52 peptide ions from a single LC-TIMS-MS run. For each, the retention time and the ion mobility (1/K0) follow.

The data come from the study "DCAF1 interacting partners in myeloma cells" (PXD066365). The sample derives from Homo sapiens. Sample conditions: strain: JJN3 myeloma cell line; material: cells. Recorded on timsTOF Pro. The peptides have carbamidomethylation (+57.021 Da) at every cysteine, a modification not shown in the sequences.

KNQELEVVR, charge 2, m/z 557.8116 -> 1/K0 0.864, RT 34.6 min
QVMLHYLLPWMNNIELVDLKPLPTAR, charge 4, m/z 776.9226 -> 1/K0 0.969, RT 110.9 min
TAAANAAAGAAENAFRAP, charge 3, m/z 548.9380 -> 1/K0 0.878, RT 71.1 min
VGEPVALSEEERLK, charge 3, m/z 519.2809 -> 1/K0 0.821, RT 58.4 min
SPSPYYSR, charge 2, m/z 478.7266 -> 1/K0 0.816, RT 34.6 min
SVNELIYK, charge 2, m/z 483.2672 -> 1/K0 0.809, RT 52.3 min
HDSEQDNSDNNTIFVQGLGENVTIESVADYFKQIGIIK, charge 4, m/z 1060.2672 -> 1/K0 1.162, RT 115.3 min
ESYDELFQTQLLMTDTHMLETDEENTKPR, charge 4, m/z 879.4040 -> 1/K0 1.044, RT 102.0 min
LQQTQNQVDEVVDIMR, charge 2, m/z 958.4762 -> 1/K0 1.108, RT 87.4 min
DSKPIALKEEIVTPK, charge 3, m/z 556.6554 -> 1/K0 0.870, RT 56.4 min
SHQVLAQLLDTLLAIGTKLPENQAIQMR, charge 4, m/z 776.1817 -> 1/K0 0.998, RT 116.7 min
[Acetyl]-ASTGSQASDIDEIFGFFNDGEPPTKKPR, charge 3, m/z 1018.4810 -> 1/K0 1.100, RT 105.7 min
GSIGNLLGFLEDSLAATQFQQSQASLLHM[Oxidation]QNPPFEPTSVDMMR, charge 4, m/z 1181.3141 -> 1/K0 1.221, RT 117.6 min
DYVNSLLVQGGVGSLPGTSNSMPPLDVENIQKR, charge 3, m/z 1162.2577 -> 1/K0 1.071, RT 102.5 min
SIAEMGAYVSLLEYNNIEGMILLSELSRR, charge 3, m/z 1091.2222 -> 1/K0 1.286, RT 118.7 min
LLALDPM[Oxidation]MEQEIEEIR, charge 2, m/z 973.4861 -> 1/K0 1.164, RT 102.0 min
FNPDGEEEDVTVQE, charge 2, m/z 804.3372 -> 1/K0 0.982, RT 68.0 min
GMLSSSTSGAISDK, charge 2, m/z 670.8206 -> 1/K0 0.961, RT 49.4 min
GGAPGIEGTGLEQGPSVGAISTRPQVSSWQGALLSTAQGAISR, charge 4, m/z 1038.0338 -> 1/K0 1.213, RT 102.1 min
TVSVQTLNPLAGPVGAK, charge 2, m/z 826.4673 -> 1/K0 1.045, RT 83.6 min
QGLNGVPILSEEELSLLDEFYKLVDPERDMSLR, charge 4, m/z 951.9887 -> 1/K0 1.077, RT 118.8 min
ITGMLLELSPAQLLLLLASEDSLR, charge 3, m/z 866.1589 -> 1/K0 1.111, RT 119.0 min
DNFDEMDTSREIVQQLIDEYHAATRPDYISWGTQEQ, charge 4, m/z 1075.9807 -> 1/K0 1.031, RT 113.6 min
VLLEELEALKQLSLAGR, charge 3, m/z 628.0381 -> 1/K0 0.845, RT 104.9 min
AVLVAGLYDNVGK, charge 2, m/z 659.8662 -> 1/K0 0.948, RT 77.6 min
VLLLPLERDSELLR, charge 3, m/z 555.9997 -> 1/K0 0.829, RT 94.4 min
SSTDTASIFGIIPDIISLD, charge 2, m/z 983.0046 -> 1/K0 1.146, RT 119.1 min
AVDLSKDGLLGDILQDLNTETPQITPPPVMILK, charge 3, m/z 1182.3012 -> 1/K0 1.144, RT 117.8 min
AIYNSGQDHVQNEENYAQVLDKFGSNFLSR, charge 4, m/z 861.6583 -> 1/K0 1.010, RT 98.3 min
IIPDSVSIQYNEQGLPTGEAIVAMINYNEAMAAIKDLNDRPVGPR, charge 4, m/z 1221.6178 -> 1/K0 1.279, RT 112.2 min
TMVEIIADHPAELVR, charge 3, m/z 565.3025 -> 1/K0 0.884, RT 81.5 min
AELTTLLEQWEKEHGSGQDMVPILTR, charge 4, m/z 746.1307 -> 1/K0 0.952, RT 104.4 min
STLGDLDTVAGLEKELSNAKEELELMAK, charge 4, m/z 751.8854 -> 1/K0 0.970, RT 111.8 min
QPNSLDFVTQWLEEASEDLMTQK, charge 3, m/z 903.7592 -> 1/K0 1.055, RT 118.9 min
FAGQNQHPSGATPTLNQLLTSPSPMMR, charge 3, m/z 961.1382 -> 1/K0 0.988, RT 91.2 min
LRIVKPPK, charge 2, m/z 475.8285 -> 1/K0 0.847, RT 33.1 min
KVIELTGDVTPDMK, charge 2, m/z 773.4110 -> 1/K0 1.004, RT 64.0 min
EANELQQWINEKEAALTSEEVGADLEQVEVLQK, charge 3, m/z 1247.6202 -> 1/K0 1.131, RT 109.4 min
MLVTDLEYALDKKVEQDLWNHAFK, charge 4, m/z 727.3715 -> 1/K0 0.934, RT 108.4 min
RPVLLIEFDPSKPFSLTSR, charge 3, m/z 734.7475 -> 1/K0 0.978, RT 98.3 min
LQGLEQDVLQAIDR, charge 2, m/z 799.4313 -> 1/K0 1.020, RT 98.9 min
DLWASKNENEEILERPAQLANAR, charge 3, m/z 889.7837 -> 1/K0 1.076, RT 82.8 min
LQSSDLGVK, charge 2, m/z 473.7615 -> 1/K0 0.786, RT 41.6 min
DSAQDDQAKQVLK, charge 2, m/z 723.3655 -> 1/K0 0.990, RT 37.6 min
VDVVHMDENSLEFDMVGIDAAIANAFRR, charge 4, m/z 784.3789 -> 1/K0 0.965, RT 115.4 min
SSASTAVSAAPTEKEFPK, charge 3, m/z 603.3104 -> 1/K0 0.912, RT 49.8 min
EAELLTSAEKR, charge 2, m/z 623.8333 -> 1/K0 0.931, RT 40.9 min
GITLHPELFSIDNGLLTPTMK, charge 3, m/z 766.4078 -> 1/K0 0.908, RT 103.3 min
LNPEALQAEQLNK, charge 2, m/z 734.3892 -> 1/K0 0.980, RT 60.9 min
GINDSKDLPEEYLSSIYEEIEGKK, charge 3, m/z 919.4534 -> 1/K0 1.076, RT 106.4 min
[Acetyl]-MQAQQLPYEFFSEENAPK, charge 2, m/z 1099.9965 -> 1/K0 1.215, RT 106.6 min
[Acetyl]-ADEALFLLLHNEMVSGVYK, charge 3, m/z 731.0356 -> 1/K0 0.926, RT 115.6 min